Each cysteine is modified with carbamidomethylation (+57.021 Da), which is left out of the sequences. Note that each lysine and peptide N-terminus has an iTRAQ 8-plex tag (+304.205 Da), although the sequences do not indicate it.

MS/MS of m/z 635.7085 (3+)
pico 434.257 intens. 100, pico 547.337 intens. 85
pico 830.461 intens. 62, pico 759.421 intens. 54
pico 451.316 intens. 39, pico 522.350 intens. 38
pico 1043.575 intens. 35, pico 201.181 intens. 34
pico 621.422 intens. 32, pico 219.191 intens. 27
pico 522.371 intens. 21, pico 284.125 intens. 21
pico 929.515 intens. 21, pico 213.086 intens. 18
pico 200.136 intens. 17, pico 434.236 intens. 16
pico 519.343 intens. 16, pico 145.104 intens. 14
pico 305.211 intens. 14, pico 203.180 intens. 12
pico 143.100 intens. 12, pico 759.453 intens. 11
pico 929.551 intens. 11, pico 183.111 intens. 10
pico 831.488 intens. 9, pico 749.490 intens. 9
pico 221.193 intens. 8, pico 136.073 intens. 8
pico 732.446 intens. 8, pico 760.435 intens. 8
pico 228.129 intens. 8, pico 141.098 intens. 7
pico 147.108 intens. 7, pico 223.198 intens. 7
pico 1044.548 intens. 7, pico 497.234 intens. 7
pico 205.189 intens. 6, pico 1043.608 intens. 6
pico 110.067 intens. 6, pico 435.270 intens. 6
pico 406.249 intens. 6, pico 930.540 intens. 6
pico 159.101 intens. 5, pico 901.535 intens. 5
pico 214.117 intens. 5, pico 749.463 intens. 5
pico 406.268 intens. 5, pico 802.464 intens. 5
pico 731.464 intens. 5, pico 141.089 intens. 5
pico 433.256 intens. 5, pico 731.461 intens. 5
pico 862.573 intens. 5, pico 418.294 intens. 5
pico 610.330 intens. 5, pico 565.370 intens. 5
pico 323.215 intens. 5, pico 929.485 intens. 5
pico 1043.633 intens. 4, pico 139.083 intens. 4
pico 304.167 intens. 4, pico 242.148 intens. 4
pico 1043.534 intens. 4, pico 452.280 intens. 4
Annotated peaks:
451.316 → y1
522.350 → y2
621.422 → y3
749.490 → y4
862.573 → y5
434.257 → b1
547.337 → b2
759.421 → b4
830.461 → b5
929.515 → b6
1043.575 → b7
732.446 → y4-NH3
406.268 → a1
519.343 → a2
802.464 → a5
901.535 → a6
213.086 → internal-PD
242.148 → internal-IQ
284.125 → internal-PDA
497.234 → internal-PDAVN
305.211 → tag ion
Sequence: EIPDAVNIQVAK (99%)
Calculated mass: 1904.1192 Da
Mass error: -8.2 ppm
Explained intensity: 61%
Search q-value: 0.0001
Observed mass: 1904.104 Da

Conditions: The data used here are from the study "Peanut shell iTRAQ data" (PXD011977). Sample source (organism): Arachis hypogaea. The sample: run type: fraction series; material: shell; extract: high-pH reversed-phase peptide fraction; itraq channels: mixed treatment conditions. Digestion was done with trypsin. Source instrument: TripleTOF 5600.